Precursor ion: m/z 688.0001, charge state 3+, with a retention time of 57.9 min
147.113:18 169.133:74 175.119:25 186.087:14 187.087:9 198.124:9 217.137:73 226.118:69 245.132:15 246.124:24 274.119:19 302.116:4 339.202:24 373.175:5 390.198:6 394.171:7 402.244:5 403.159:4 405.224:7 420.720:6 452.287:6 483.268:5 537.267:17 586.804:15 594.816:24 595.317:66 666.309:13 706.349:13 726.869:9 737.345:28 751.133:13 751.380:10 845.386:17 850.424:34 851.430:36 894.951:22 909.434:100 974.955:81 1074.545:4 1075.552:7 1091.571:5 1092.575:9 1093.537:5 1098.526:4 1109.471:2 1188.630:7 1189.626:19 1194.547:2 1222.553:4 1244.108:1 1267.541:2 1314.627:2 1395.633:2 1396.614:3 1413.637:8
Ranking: {"IMTFRPSMEEFREFNK": "99%"}
Molecular formula: C92H140N24O26S2
Error: -1.3 ppm
Explained intensity: 33%
Bond coverage: 7 of 15
Protein's organism: Mus musculus
Fragment annotation:
y1: 147.113
a2: 217.137
b2: 245.132
TFR internal: 405.224
y6++: 420.720
y4: 537.267
y14++: 909.434
y15++: 974.955
y8: 1098.526
b10: 1222.553
y11-H2O: 1395.633
y11-NH3: 1396.614
y11: 1413.637
Looks chimeric with: ANPQLLAEFQDK (2+), giving b2 186.087, y3 390.198, y5 666.309, y6 737.345, y9 1091.571, y10 1188.630

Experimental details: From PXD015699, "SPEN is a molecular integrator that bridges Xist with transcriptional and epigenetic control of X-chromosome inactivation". Organism: Mus musculus. Sample conditions: material: nuclear extract; extract: GFP-trap immunoprecipitate. Digestion protease: trypsin. MS instrument: Q Exactive HF-X | fragmentation: HCD.